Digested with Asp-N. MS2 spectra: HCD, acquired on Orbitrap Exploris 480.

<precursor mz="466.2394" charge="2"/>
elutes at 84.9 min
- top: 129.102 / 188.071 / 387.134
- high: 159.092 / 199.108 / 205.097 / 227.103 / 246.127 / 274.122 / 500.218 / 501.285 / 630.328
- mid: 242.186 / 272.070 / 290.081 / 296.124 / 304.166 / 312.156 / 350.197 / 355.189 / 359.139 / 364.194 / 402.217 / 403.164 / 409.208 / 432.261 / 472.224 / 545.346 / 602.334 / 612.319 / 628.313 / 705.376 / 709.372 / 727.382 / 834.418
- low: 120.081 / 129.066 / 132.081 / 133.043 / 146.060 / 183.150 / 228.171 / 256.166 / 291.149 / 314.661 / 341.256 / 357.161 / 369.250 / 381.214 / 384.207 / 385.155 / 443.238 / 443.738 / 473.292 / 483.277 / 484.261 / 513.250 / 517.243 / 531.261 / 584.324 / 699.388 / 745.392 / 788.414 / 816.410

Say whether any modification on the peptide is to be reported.
Yes, list carbamidomethylation on C3.

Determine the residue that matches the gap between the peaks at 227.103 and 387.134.
It works out to 160.031, which fits cysteine (C) with carbamidomethylation (residue mass 160.031).

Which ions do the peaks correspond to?
205.097 = y1 +W, 304.166 = y2 +V, 432.261 = y3 +K, 545.346 = y4 +L, 705.376 = y5 +C(+57.02), 834.418 = y6 +E, 227.103 = b2 +PE, 387.134 = b3 +C(+57.02), 500.218 = b4 +L, 628.313 = b5 +K, 314.661 = b5²⁺, 727.382 = b6 +V, 364.194 = b6²⁺, 816.410 = y6-H2O, 709.372 = b6-H2O, 355.189 = b6-H2O²⁺, 199.108 = a2, 359.139 = a3, 472.224 = a4, 699.388 = a6, 228.171 = int(KV), 242.186 = int(LK), 246.127 = int(C(+57.02)L-CO), 272.070 = int(EC(+57.02)-H2O), 274.122 = int(C(+57.02)L), 290.081 = int(EC(+57.02)), 341.256 = int(LKV), 385.155 = int(EC(+57.02)L-H2O), 402.217 = int(C(+57.02)LK), 403.164 = int(EC(+57.02)L), 501.285 = int(C(+57.02)LKV), 531.261 = int(EC(+57.02)LK), 133.043 = imm C(cam), 159.092 = imm W

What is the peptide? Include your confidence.
#1 PEC(+57.02)LKVW	0.99

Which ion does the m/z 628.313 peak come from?
The peak at m/z 628.313 comes from b5, that is, the first 5 residues (PECLK), charge 1+.

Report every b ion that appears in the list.
b2, b3, b4, b5 and b6.

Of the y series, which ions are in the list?
y1, y2, y3, y4, y5 and y6.